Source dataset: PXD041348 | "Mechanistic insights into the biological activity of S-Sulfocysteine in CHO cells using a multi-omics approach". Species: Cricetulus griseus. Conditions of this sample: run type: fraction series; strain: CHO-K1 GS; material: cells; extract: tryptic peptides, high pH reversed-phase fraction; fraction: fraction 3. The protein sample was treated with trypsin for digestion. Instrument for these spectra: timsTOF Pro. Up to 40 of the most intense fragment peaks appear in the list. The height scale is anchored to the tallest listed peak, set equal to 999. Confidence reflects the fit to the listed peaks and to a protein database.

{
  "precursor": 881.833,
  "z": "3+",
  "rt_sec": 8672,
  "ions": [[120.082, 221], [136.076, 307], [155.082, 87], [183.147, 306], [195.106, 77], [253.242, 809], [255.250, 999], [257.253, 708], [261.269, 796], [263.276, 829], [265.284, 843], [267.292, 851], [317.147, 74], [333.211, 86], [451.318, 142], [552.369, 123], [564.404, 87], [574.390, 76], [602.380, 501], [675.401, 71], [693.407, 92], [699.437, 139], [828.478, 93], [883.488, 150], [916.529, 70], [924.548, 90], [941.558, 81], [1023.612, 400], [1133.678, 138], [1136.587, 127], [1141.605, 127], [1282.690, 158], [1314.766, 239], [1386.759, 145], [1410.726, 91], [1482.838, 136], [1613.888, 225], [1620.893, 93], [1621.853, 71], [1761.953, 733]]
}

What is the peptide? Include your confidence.
[TMTpro]-TPVPPAGVPLQPEDLEFTK[TMTpro], almost certain

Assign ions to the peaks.
120.08 [F immonium], 451.32 [y1], 552.37 [y2], 574.39 [a3], 602.38 [b3], 699.44 [b4], 828.48 [y4], 924.55 [b7], 941.56 [y5], 1023.61 [b8], 1282.69 [y8], 1410.73 [y9], 1620.89 [y11]

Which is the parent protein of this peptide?
Cytochrome b-c1 complex subunit 2, mitochondrial (LOC100750822, G3IGA2), residues 24 to 42.

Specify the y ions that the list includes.
y1, y2, y4, y5, y8, y9 and y11.